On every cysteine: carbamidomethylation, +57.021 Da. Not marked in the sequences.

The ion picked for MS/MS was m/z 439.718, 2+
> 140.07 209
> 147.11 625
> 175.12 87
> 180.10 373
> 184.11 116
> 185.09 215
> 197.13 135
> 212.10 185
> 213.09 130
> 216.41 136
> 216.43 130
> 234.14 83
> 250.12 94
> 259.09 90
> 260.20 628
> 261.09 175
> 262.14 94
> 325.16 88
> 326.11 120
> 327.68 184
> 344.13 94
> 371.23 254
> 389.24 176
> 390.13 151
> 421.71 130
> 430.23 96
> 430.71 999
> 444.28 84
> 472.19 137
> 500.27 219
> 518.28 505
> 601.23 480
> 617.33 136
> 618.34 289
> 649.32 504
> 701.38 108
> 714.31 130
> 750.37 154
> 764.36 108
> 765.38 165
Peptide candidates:
1. QTMEELK [very high]
PTMs: none
Elemental formula: C36H63N9O14S
Calculated monoisotopic mass: 877.4215 Da
Matched intensity: 65%
Bonds covered: 6 of 6
Protein: Hepatocyte growth factor-regulated tyrosine kinase substrate (HGS, Q0V8S0)
Residues: 87-93
Species: Bos taurus
Peak labels: 147.11 (y1) | 212.10 (b2-18) | 213.09 (b2-17) | 259.09 (internal EE) | 260.20 (y2) | 261.09 (internal ME) | 325.16 (y5^2) | 344.13 (b3-17) | 371.23 (y3-18) | 389.24 (y3) | 390.13 (internal MEE) | 430.71 (parent-18^2) | 472.19 (b4-18) | 500.27 (y4-18) | 518.28 (y4) | 601.23 (b5-18) | 649.32 (y5) | 714.31 (b6-18) | 750.37 (y6)

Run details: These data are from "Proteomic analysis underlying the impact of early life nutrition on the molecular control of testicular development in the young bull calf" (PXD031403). Sample origin: Bos taurus. Protease for the digest: trypsin. Peptides were fragmented with HCD and the spectra were recorded on Q Exactive.